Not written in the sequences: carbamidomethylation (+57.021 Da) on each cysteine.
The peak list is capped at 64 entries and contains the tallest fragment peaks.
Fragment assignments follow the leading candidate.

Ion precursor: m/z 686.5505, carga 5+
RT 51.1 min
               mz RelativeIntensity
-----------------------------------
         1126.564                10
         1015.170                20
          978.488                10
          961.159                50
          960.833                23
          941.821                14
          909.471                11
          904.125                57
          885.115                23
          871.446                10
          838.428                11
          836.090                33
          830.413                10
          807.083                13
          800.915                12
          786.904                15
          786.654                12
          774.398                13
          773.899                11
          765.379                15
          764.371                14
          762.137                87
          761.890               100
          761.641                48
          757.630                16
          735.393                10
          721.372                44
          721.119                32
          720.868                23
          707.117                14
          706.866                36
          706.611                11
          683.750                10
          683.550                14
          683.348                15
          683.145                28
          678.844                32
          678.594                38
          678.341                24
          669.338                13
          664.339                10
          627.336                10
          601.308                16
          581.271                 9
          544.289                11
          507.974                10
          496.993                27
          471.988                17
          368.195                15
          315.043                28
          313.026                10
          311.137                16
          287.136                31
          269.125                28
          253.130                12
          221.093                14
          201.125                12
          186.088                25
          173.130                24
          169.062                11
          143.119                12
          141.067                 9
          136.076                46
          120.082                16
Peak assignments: 120.082 (Imm-F), 136.076 (Imm-Y), 169.062 (b2-NH3), 186.088 (b2), 269.125 (b3-H2O), 287.136 (b3), 368.195 (b4-H2O), 627.336 (y10^2+), 683.145 (precursor-NH3^5+), 683.348 (y11-NH3^2+), 800.915 (y13^2+), 807.083 (y20^3+), 836.090 (y21^3+), 885.115 (y22^3+), 904.125 (y23^3+), 941.821 (y24^3+), 960.833 (y25^3+), 961.159 (y25^3+ M+1), 978.488 (y8), 1015.170 (y26^3+)
Peptide matches: {"ANTVYGLGFSSEHHLSKFAEKFQEFKEAAR": 0.90}
Calculated mass: 3427.6949 Da; Mass error: +6.2 ppm; Intensity explained: 34%; Source protein: Homer protein homolog 1 (HOMER1, Q86YM7); Location: 82-111; Measured neutral mass: 3427.716 Da

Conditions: Derived from Homo sapiens. Protein cleavage by trypsin. Method used for fragmentation: HCD.